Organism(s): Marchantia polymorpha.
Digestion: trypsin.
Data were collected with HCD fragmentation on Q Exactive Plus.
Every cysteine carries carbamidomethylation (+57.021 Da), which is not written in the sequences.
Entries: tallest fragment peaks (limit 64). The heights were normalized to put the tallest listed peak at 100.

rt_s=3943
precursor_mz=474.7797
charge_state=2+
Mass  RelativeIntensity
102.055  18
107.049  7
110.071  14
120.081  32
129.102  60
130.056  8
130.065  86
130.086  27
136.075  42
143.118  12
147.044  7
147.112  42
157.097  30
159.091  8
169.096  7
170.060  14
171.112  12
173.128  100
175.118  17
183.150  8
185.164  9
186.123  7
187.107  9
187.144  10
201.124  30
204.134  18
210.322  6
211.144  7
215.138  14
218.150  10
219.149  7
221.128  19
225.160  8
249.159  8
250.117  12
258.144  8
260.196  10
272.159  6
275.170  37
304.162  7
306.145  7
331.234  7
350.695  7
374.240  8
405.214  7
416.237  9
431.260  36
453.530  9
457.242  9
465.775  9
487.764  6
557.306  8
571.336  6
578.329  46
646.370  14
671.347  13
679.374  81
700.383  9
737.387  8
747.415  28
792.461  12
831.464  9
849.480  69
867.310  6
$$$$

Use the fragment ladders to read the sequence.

In neutral form, the 2+ precursor at m/z 474.7797 has a mass of 947.545 Da.

y series (read from the C-terminus; start 19.018, water plus a proton):
y1 147.112: +128.094 = K
y2 204.134: +57.022 = G
y3 275.170: +71.036 = A
y4 374.240: +99.070 = V
y5 431.260: +57.020 = G
y6 578.329: +147.069 = F
y7 679.374: +101.045 = T
y8 792.461: +113.087 = L/I
y9 849.480: +57.019 = G
Going from the last y ion to the whole peptide (MH+): 99.07 = V

The match is VGLTFGVAGK (calculated mass 947.544 Da). The steps do not tell L from I, so the letters chosen there are not shown by the ladders.

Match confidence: 0.99
What each peak is:
679.374: y7
849.480: y9
129.102: a2
578.329: y6
147.112: y1
275.170: y3
431.260: y5
120.081: imm. F
157.097: b2
130.086: y1-NH3
204.134: y2
215.138: int LT
792.461: y8
143.118: int GL-CO
171.112: int GL
187.144: int LT-CO
465.775: precursor-H2O++
416.237: y9-H2O++
187.107: y2-NH3
831.464: y9-H2O
258.144: y3-NH3
374.240: y4
557.306: b6-H2O
186.123: y2-H2O
306.145: int TFG
304.162: int FGV
405.214: int TFGV
272.159: int GLT